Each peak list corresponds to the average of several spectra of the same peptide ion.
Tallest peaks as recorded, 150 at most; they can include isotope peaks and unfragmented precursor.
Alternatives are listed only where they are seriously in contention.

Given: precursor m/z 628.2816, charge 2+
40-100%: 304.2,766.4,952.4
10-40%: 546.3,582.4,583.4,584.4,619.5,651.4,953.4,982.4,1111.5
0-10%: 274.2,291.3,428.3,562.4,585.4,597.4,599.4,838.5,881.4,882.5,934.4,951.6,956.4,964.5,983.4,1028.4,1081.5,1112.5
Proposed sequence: [iTRAQ4plex]-ETFEDADER (confidence 0.99)
Elemental formula: C49[13C]3H78N13[15N]O22 | Matched intensity: 74% | From protein: Chaperonin 60 subunit alpha 1, chloroplastic (CPN60A1, P21238) | Residues: 475-483 | Protein's organism: Arabidopsis thaliana
Peak identities: 952.4 [b7]; 304.2 [y2]; 766.4 [b5]; 953.4 [b7 M+1]; 619.5 [parent-H2O^2]; 982.4 [y8]; 651.4 [b4]; 983.4 [y8 M+1]; 881.4 [y7]; 934.4 [b7-H2O]; 274.2 [b1]; 1081.5 [b8]; 882.5 [y7 M+1]; 964.5 [y8-H2O]

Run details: The sample was taken from Arabidopsis thaliana. Frag. method: CID. MS2 resolution: low (0.5 m/z tolerance).